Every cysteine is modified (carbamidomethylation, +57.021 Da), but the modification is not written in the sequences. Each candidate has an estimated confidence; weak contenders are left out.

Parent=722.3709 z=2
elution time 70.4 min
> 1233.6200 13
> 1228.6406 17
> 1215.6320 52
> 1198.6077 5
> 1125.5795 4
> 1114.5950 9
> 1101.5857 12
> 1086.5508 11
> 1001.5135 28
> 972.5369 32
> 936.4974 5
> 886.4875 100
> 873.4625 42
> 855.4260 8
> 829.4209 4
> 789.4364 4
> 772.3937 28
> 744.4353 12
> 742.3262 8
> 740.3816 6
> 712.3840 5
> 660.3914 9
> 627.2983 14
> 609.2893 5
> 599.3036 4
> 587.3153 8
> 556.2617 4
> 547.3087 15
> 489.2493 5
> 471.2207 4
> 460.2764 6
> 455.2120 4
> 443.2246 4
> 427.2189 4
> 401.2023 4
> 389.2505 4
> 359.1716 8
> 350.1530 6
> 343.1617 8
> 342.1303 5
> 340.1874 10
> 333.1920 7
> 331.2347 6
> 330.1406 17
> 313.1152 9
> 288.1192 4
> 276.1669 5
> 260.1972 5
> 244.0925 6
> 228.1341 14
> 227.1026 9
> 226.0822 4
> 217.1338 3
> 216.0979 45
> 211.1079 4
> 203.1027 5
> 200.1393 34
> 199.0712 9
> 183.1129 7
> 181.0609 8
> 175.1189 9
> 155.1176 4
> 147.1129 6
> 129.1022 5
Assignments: y1 +K 147.1129, y2 +L 260.1972, y3 +A 331.2347, y4 +E 460.2764, y5 +S 547.3087, y6 +L 660.3914, y7 +E 789.4364, y8 +P 886.4875, y9 +D 1001.5135, y10 +L 1114.5950, y11 +N 1228.6406, b2 +SQ 216.0979, b3 +N 330.1406, b4 +L 443.2246, y1-H2O 129.1022, b2-NH3 199.0712, b3-NH3 313.1152, int NL-CO 200.1393, int PE 227.1026, int NL 228.1341, int SEA 288.1192, int PEL 340.1874, int DPE 342.1303, int NLD 343.1617, int LSEA 401.2023, int PELS 427.2189, int LDPE 455.2120, int QNLD 471.2207, int PELSE 556.2617, int PELSEA 627.2983
Best candidate: SQNLDPELSEALK
Estimated probability: 99%
Monoisotopic mass: 1442.7253 Da
Precursor mass error: +1.4 ppm
Matched intensity: 54%
Bond coverage: 11 of 12
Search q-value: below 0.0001
Protein match: Amine oxidase domain-containing protein (g.43490, A0A1B6FL62)
Measured neutral mass: 1442.727 Da

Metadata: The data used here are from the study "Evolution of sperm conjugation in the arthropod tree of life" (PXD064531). Conditions of this sample: organism: Cuerna striata; material: spermatostyles (pooled from several males); extract: SDS-PAGE gel slice, in-gel tryptic digest; fraction: gel slice 2. The proteins had been digested by trypsin. For these measurements the instrument was Orbitrap Fusion Lumos.